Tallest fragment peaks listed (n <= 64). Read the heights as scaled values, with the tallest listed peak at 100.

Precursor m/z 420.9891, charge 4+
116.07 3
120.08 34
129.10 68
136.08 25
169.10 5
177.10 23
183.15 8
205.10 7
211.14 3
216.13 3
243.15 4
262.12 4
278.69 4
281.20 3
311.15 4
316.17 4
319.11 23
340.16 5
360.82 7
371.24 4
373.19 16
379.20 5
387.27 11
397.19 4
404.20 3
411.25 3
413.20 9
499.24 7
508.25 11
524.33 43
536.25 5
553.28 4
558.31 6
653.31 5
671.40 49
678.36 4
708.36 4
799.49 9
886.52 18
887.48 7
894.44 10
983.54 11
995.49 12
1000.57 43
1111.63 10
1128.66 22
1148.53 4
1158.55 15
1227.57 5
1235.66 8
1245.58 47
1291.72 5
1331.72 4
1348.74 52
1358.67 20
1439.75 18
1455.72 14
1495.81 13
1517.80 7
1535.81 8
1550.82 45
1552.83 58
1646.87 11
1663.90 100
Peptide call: KGFGYKNSKFHRVI
Reliability: almost certain
PTMs: none; Matched intensity: 48%; Cleavages seen: 11 of 13; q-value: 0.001; Protein: Peptidyl-prolyl cis-trans isomerase B (PPIB, P23284); Protein positions: 84-97; Organism: Homo sapiens; Neutral mass: 1679.927 Da
Fragment assignments: F immonium 120.08, Y immonium 136.08, b2-17 169.10, internal-GF-28 177.10, internal-GF 205.10, internal-SK 216.13, internal-GFG 262.12, b3-17 316.17, b4-17 373.19, y3 387.27, y4 524.33, b5-17 536.25, b5 553.28, y5 671.40, y6 799.49, y7 886.52, y8-17 983.54, y8 1000.57, y9-17 1111.63, y9 1128.66, y10 1291.72, y11-17 1331.72, y11 1348.74, y12 1495.81, y13-17 1535.81, y13 1552.83

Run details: The study covers Homo sapiens and Human immunodeficiency virus 1. Recorded for this sample: strain: CD4.221-C*12:02; material: B lymphoblastoid cells; treatment: HIV-1 NL4-3 infection; genotype: virus wild type; time: 3 days post infection; extract: HLA class I peptides (W6/32 immunoprecipitation); fraction: odd fraction pool. Which protease was used? None; the peptides were measured undigested. Acquired on Q Exactive HF.